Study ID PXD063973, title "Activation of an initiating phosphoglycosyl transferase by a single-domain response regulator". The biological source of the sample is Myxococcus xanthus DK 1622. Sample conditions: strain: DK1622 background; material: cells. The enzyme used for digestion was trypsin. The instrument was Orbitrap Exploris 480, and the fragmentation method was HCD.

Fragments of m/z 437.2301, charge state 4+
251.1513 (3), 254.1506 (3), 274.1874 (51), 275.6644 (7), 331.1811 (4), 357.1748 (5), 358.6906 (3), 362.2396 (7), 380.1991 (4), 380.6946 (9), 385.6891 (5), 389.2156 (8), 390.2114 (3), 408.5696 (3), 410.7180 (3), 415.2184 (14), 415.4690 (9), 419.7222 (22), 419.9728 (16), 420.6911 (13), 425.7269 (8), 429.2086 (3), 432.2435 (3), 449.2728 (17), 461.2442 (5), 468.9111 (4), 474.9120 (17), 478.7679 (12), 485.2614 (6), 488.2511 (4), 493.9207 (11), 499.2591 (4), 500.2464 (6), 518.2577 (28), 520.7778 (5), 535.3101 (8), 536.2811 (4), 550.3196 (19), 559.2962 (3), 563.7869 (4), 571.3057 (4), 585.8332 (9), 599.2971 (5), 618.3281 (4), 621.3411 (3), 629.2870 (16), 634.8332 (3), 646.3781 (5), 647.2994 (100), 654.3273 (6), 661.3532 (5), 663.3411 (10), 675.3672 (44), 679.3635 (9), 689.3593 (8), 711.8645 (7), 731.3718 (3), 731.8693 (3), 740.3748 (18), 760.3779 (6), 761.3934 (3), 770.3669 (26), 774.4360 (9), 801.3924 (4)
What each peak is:
- 536.28: y9 2+
- 251.15: b2
- 675.37: b6
- 774.44: b7
Peptide matches: {"LHPQAQVEVEVM(ox)PPR": 0.60}
Precursor neutral mass: 1744.891 Da
Another precursor seems to contribute: NLEEDVR [z=2] - y2 274.19, b3 357.17, y3 389.22, y4 518.26, y5 647.30